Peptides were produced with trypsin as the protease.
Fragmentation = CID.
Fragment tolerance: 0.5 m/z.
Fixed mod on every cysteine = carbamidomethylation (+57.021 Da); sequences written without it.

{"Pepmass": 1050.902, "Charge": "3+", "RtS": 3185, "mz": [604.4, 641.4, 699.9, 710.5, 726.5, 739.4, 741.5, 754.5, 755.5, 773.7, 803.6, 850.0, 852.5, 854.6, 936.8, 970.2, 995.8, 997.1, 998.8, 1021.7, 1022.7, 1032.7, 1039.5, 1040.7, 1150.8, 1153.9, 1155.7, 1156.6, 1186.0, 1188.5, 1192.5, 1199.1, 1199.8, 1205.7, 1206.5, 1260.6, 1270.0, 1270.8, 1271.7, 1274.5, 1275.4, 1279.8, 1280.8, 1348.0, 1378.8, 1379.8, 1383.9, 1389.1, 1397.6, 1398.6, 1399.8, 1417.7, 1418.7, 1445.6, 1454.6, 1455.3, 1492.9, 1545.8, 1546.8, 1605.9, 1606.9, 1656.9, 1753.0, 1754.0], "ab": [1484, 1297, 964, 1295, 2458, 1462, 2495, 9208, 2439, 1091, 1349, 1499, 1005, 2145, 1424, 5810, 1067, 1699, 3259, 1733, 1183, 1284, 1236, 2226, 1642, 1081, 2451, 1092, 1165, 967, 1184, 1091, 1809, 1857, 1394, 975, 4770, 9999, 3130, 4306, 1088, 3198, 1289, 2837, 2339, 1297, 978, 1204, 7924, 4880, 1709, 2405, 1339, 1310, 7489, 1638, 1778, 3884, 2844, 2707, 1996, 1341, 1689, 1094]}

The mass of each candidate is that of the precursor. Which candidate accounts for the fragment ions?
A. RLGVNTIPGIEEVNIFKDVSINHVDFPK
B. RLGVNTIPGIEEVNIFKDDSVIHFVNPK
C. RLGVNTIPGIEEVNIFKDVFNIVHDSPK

Choice B (RLGVNTIPGIEEVNIFKDDSVIHFVNPK). Matched ions (b and y): 20 for A, 28 for B and 20 for C.

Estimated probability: 99%
Fragment matches: 604.4: y5 | 741.5: y6 | 854.6: y7 | 1040.7: y9 | 1155.7: y10 | 1270.8: y11 | 699.9: y12²⁺ | 1545.8: y13 | 936.8: y16²⁺ | 1199.1: y21²⁺ | 641.4: b6 | 754.5: b7 | 1021.7: b10 | 1279.8: b12 | 1378.8: b13 | 1492.9: b14 | 1605.9: b15 | 803.6: b15²⁺ | 1753.0: b16 | 998.8: b18²⁺ | 1205.7: b22²⁺ | 1274.5: b23²⁺ | 1348.0: b24²⁺ | 1397.6: b25²⁺ | 1454.6: b26²⁺ | 970.2: b26³⁺ | 726.5: a7 | 1150.8: y20²⁺ or b11 | 755.5: b7 iso1 | 1022.7: b10 iso1 | 1156.6: y10 iso1 | 1271.7: y11 iso1 | 1280.8: b12 iso1 | 1379.8: b13 iso1 | 1546.8: y13 iso1 | 1606.9: b15 iso1 | 1754.0: b16 iso1